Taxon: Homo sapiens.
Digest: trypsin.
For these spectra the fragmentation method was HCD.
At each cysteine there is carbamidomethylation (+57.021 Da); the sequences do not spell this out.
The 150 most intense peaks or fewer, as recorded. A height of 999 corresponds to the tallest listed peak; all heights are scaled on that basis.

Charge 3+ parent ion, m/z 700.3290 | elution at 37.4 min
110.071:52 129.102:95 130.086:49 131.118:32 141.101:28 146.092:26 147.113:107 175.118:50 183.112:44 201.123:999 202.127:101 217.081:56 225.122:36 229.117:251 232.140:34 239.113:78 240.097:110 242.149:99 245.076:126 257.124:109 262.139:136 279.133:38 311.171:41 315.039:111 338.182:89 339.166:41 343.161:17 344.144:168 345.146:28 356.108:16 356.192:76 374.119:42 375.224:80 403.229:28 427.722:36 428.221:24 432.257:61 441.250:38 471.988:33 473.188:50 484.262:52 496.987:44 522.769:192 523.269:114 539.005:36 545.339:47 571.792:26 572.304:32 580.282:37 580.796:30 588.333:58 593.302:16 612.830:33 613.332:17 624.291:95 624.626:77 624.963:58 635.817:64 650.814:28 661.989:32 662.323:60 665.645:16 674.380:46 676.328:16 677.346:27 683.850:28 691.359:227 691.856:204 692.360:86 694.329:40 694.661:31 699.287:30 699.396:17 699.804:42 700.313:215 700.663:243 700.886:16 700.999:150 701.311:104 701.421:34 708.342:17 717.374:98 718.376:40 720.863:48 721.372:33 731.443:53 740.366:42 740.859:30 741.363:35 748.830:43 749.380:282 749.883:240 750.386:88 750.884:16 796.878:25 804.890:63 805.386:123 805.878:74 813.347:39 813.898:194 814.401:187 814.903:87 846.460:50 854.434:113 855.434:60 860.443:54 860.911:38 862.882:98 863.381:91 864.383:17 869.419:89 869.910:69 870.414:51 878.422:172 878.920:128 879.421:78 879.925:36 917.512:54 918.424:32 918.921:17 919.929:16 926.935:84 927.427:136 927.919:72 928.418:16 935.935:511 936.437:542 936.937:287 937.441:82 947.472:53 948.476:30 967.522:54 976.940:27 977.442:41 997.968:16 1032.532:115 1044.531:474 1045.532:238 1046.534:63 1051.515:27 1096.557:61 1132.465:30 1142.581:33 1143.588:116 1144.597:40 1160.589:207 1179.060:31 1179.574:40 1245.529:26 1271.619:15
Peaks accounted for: 147.113 [y1 +K] | 262.139 [y2 +D] | 375.224 [y3 +L] | 588.333 [y5 +NV] | 717.374 [y6 +E] | 854.434 [y7 +H] | 427.722 [y7++] | 967.522 [y8 +L] | 484.262 [y8++] | 1096.557 [y9 +E] | 612.830 [y10++ +K] | 677.346 [y11++ +E] | 720.863 [y12++ +S] | 749.380 [y13++ +G] | 813.898 [y14++ +E] | 878.422 [y15++ +E] | 935.935 [y16++ +D] | 624.291 [y16+++] | 661.989 [y17+++ +L] | 229.117 [b2 +DL] | 344.144 [b3 +D] | 473.188 [b4 +E] | 1132.465 [b10] | 813.347 [b14++] | 862.882 [b15++ +V] | 976.940 [b17++ +LD] | 129.102 [y1-H2O] | 130.086 [y1-NH3] | 740.366 [y13-H2O++] | 804.890 [y14-H2O++] | 805.386 [y14-NH3++] | 869.419 [y15-H2O++] | 869.910 [y15-NH3++] | 926.935 [y16-H2O++] | 927.427 [y16-NH3++] | 201.123 [a2] | 694.329 [parent-H2O+++] | 217.081 [SE internal] | 245.076 [DE internal] | 343.161 [ENV internal] | 356.108 [DEE-H2O internal] | 374.119 [DEE internal] | 110.071 [immonium H] | 202.127 [a2 isotope] | 345.146 [b3 isotope] | 428.221 [y7++ isotope] | 613.332 [y10++ isotope] | 624.626 [y16+++ isotope] | 624.963 [y16+++ 2nd isotope] | 662.323 [y17+++ isotope] | 694.661 [parent-H2O+++ isotope] | 718.376 [y6 isotope] | 749.883 [y13++ isotope] | 750.386 [y13++ 2nd isotope] | 750.884 [y13++ 3rd isotope] | 814.401 [y14++ isotope] | 814.903 [y14++ 2nd isotope] | 855.434 [y7 isotope] | 863.381 [b15++ isotope] | 870.414 [y15-NH3++ isotope] | 878.920 [y15++ isotope] | 879.421 [y15++ 2nd isotope] | 879.925 [y15++ 3rd isotope] | 936.437 [y16++ isotope] | 936.937 [y16++ 2nd isotope] | 937.441 [y16++ 3rd isotope] | 977.442 [b17++ isotope]
Possible peptides:
1) DLDEEGSEKELHENVLDK (very high)
Modified residues: none | Error: -2.4 ppm | Intensity explained: 57% | From protein: 17S U2 SnRNP complex component HTATSF1 (HTATSF1, O43719) | Protein's organism: Homo sapiens | Measured neutral mass: 2097.965 Da | Stretches of unproven order: none